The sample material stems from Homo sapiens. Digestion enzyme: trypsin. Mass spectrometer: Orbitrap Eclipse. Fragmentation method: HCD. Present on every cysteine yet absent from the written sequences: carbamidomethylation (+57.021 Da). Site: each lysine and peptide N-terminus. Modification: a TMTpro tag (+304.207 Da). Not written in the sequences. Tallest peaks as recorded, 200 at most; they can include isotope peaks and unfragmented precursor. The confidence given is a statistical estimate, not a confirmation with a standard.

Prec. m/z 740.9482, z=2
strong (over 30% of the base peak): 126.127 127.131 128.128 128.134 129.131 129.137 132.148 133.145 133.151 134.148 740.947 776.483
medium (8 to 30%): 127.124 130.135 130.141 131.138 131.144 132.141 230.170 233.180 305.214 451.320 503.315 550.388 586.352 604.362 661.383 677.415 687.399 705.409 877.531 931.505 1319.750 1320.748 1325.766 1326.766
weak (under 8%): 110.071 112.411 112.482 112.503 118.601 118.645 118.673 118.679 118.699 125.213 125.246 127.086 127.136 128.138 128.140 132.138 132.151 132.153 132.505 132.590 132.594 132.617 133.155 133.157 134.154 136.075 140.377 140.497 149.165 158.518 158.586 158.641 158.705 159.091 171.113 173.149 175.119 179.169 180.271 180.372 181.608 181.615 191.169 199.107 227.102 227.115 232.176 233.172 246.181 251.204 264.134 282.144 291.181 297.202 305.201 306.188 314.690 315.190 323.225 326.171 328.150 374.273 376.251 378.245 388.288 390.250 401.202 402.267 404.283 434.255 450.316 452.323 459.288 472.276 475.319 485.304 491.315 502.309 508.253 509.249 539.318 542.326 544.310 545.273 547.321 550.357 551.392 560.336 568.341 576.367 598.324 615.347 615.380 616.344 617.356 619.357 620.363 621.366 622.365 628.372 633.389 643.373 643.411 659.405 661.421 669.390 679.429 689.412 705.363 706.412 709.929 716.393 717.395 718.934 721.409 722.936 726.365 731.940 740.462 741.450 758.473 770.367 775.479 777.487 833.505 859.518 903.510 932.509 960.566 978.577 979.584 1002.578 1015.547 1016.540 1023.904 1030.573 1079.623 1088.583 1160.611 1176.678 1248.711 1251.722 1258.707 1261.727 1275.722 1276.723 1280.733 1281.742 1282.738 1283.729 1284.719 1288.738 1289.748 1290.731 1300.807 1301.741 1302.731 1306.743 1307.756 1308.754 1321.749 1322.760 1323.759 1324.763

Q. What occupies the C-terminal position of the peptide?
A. Lysine (K)

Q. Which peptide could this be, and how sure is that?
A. PTTTPEVK
Estimated probability: 99%
Other contenders: nothing close

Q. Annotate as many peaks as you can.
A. 451.32 [y1]; 550.39 [y2]; 679.43 [y3]; 776.48 [y4]; 877.53 [y5]; 978.58 [y6]; 1079.62 [y7]; 402.27 [b1]; 503.32 [b2]; 604.36 [b3]; 705.41 [b4]; 931.51 [b6]; 1030.57 [b7]; 661.42 [y3-H2O]; 758.47 [y4-H2O]; 859.52 [y5-H2O]; 960.57 [y6-H2O]; 485.30 [b2-H2O]; 586.35 [b3-H2O]; 687.40 [b4-H2O]; 374.27 [a1]; 475.32 [a2]; 576.37 [a3]; 677.42 [a4]; 903.51 [a6]; 1002.58 [a7]; 731.94 [parent-H2O++]; 740.95 [parent++]; 171.11 [internal-TP-CO]; 199.11 [internal-TP]; 227.10 [internal-PE]; 326.17 [internal-PEV]; 328.15 [internal-TPE]; 401.20 [internal-TTTP]; 305.21 [tag ion]; 126.13 [reporter]; 127.12 [reporter]; 127.13 [reporter]; 127.14 [reporter]; 128.13 [reporter]; 128.13 [reporter]; 128.14 [reporter]; 128.14 [reporter]; 129.13 [reporter]; 129.14 [reporter]; 130.14 [reporter]; 130.14 [reporter]; 131.14 [reporter]; 131.14 [reporter]; 132.14 [reporter]; 132.14 [reporter]; 132.15 [reporter]; 132.15 [reporter]; 132.15 [reporter]; 133.15 [reporter]; 133.15 [reporter]; 133.16 [reporter]; 133.16 [reporter]; 134.15 [reporter]; 134.15 [reporter]; 452.32 [y1 iso1]; 551.39 [y2 iso1]; 706.41 [b4 iso1]; 741.45 [parent++ iso1]; 777.49 [y4 iso1]; 932.51 [b6 iso1]; 979.58 [y6 iso1]

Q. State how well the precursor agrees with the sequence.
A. Theoretical m/z = 740.9470, thus error = +1.7 ppm.